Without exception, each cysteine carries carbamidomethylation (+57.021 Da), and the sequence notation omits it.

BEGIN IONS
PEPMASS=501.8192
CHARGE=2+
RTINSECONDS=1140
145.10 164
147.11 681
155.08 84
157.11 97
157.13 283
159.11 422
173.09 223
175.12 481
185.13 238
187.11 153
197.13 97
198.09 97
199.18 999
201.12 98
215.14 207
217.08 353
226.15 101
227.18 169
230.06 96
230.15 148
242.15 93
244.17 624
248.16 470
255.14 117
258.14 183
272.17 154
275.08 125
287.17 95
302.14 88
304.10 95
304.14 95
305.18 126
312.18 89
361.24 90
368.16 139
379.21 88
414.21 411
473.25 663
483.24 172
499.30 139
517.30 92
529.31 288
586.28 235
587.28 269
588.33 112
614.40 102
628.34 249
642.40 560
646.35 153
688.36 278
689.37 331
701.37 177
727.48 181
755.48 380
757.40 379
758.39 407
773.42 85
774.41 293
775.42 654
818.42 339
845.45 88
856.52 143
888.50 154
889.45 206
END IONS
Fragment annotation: 147.11 is y1, 230.15 is y2-H2O, 248.16 is y2, 361.24 is y3, 529.31 is b5, 614.40 is a6, 642.40 is b6, 727.48 is a7, 755.48 is b7
Possible peptides:
#1 RSSVVIITK, probability 99%
Molecular formula: C44H83N13O13
Mass error: +0.5 ppm
Backbone bonds with an ion: 4 of 8
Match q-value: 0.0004
From protein: Phosphopantothenate--cysteine ligase (PPCS, A0A3S5ZP75)
Taxon: Bos taurus
Order not fixed by the main ion series: R1-V5

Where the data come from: Taxon: Bos taurus. Sample details: material: anterior pituitary; treatment: high plane of nutrition; time: 21 weeks of age. Proteolysis: trypsin. Instrument = Q Exactive HF; fragmentation = HCD.